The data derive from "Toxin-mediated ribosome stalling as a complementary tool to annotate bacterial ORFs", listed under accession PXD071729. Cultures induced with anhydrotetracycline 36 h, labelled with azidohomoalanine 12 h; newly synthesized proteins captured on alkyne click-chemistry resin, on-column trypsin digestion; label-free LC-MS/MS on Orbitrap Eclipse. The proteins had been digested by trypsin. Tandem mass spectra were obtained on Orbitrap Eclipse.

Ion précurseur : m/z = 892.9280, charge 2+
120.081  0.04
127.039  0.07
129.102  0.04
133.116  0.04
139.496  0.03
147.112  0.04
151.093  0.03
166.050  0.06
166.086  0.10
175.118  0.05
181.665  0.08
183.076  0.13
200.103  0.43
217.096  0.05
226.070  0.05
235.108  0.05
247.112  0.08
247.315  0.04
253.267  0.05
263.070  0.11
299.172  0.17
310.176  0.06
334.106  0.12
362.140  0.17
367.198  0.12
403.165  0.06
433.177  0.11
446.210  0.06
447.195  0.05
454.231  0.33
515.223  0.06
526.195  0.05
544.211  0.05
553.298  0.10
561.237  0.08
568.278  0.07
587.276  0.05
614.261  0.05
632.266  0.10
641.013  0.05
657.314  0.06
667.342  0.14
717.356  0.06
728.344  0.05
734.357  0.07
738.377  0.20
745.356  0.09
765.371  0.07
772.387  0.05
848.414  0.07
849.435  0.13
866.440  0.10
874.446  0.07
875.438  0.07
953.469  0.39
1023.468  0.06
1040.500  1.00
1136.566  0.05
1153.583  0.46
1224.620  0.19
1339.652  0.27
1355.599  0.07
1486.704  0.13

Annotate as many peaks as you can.
y1	147.11
y2	310.18
y3	367.20
y4	454.23
y5	553.30
y6	667.34
y7	738.38
y8	866.44
y9	953.47
y10	1040.50
y11	1153.58
y12	1224.62
y13	1339.65
b2	200.10
b3	299.17
b4	446.21
b5	561.24
b6	632.27
b7	745.36
y1-H2O	129.10
y10-NH3	1023.47
y11-NH3	1136.57
b2-NH3	183.08
b5-NH3	544.21
b6-H2O	614.26
a7	717.36
int VM[Oxidation]	247.11
int M[Oxidation]D	263.07
int M[Oxidation]DA	334.11
int VM[Oxidation]D	362.14
int VM[Oxidation]DA	433.18
int M[Oxidation]DAL	447.20

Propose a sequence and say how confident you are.
AQVM[Oxidation]DALSSQANVSGYK
Confidence: 99%
Runners-up: none

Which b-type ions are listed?
b2, b3, b4, b5, b6 and b7.

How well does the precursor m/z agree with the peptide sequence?
The calculated m/z comes out at 892.9278, for an error of +0.2 ppm.

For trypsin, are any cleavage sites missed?
None were missed.